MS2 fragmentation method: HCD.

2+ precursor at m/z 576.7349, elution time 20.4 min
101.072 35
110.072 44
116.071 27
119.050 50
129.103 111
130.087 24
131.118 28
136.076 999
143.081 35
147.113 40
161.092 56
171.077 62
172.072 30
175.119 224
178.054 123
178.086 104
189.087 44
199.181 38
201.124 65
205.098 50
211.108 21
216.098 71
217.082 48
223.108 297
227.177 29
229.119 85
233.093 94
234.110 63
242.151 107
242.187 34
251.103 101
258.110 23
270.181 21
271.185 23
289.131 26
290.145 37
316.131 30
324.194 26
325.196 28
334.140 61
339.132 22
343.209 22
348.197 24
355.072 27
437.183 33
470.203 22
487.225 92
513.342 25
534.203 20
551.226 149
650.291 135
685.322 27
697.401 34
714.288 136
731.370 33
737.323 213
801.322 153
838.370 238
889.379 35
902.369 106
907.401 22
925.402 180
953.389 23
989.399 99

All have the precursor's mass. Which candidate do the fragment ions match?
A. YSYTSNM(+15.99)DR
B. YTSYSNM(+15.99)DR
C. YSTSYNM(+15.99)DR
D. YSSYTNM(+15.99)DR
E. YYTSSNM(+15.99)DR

It's C: YSTSYNM(+15.99)DR. For the b and y ions, the match counts are 7 for A, 6 for B, 9 for C, 7 for D and 5 for E.

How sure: 99%
Fragment ions: 136.076 -> immonium Y, 223.108 -> a2, 838.370 -> y7-CH4SO, 175.119 -> y1, 737.323 -> y6-CH4SO, 925.402 -> y8-CH4SO, 801.322 -> y6, 551.226 -> y4, 714.288 -> y5, 650.291 -> y5-CH4SO, 902.369 -> y7, 251.103 -> b2, 989.399 -> y8, 233.093 -> b2-H2O, 487.225 -> y4-CH4SO, 171.077 -> int ST-H2O, 334.140 -> b3-H2O, 161.092 -> int ST-CO, 189.087 -> int ST, 290.145 -> y2, 437.183 -> y3, 534.203 -> y4-NH3